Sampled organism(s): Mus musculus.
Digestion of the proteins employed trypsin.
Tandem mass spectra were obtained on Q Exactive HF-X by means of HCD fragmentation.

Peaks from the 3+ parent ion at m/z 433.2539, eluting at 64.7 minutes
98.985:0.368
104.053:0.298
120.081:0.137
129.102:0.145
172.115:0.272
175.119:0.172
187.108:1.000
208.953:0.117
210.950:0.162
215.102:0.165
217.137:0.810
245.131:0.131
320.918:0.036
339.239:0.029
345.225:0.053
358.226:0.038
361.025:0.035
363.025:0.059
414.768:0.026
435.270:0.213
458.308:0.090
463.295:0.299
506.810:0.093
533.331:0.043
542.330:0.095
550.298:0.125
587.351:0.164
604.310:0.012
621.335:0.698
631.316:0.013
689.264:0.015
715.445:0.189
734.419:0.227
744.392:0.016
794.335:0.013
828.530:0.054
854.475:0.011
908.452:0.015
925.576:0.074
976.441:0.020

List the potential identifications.
- DVASPLKELGLR [confident]

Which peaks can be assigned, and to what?
175.119 = y1 | 187.108 = a2 | 215.102 = b2 | 339.239 = internal PLK | 345.225 = y3 | 358.226 = y6++ | 414.768 = y7++ | 458.308 = y4 | 463.295 = y8++ | 506.810 = y9++ | 542.330 = y10++ | 587.351 = y5 | 715.445 = y6 | 828.530 = y7 | 925.576 = y8
Probably co-isolated: MLADFLR, 2+, precursor 433.23. Ions: 245.131 = b2 | 435.270 = y3 | 550.298 = y4 | 621.335 = y5 | 734.419 = y6